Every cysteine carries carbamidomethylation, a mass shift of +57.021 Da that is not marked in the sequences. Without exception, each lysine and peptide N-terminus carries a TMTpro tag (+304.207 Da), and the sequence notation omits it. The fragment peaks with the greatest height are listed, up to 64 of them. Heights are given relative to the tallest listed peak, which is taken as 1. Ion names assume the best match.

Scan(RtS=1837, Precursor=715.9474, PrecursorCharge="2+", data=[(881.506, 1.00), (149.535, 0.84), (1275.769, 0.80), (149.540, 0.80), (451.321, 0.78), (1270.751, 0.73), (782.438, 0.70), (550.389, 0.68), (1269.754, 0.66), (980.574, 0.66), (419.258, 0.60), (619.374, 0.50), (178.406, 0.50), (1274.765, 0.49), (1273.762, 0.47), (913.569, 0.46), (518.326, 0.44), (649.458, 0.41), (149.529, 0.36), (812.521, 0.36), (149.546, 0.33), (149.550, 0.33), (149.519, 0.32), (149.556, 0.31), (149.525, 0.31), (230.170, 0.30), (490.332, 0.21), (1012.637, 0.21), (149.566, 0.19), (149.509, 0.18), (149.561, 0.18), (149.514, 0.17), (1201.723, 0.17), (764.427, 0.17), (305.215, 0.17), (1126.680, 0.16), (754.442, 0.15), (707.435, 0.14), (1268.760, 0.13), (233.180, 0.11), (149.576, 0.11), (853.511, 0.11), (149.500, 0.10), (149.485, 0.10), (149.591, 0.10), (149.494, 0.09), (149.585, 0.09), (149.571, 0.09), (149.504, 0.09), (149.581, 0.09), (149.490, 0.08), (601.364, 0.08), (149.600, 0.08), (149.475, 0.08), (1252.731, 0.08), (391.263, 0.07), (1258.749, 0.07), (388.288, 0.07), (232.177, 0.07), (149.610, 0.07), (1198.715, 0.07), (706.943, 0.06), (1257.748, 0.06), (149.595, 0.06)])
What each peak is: 451.32 y1 | 550.39 y2 | 649.46 y3 | 812.52 y4 | 913.57 y5 | 1012.64 y6 | 419.26 b1 | 518.33 b2 | 619.37 b3 | 782.44 b4 | 881.51 b5 | 980.57 b6 | 601.36 b3-H2O | 764.43 b4-H2O | 391.26 a1 | 490.33 a2 | 754.44 a4 | 853.51 a5 | 706.94 precursor-H2O^2+ | 707.44 precursor-NH3^2+ | 305.22 intact tag
Best hit: NVTYVVK
How sure: 99%
Calculated mass: 1429.8790 Da | Mass error: +0.9 ppm | Protein: Filamin-B (FLNB, O75369) | Cleavage: one end was not made by the enzyme | Residues the ladder does not order: none

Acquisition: The sample under study is from Homo sapiens. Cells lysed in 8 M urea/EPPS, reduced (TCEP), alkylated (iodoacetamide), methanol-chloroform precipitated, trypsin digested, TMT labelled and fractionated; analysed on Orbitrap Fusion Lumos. The proteins underwent trypsin digestion. The measurements used Orbitrap Fusion Lumos as the mass spectrometer and HCD for fragmentation.